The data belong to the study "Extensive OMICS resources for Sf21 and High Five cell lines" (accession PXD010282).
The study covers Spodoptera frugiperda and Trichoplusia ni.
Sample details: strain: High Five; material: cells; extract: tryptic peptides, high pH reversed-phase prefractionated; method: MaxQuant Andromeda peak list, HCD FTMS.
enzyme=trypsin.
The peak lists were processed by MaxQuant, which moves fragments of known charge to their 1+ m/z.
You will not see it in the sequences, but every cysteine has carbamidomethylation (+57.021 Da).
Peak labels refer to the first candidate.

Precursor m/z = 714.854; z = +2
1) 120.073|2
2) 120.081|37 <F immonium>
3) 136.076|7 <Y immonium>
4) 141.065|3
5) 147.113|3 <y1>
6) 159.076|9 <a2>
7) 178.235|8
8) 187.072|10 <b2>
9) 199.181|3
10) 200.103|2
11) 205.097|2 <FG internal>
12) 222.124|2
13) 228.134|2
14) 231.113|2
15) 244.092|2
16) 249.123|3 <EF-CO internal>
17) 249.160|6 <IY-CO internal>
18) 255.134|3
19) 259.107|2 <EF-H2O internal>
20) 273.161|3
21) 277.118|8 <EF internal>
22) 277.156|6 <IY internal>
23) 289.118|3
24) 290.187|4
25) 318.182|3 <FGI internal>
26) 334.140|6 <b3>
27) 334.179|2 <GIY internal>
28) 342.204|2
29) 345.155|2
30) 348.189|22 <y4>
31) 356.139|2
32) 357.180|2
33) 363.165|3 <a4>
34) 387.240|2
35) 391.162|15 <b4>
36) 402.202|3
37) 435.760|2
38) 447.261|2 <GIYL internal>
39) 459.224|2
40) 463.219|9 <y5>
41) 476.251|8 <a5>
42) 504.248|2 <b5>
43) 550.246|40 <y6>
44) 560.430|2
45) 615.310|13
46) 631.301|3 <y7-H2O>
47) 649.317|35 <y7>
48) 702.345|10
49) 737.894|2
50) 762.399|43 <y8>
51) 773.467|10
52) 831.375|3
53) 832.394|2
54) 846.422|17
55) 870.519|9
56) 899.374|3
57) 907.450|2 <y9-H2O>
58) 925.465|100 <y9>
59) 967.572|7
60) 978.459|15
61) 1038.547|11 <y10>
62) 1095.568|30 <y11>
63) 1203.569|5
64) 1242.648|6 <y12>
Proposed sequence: GEFGIYLVSDGGSK [very strong, 99%]
Mods: none | Chemical formula: C64H97N15O22 | Bond coverage: 10 of 13 | Neutral mass: 1427.693 Da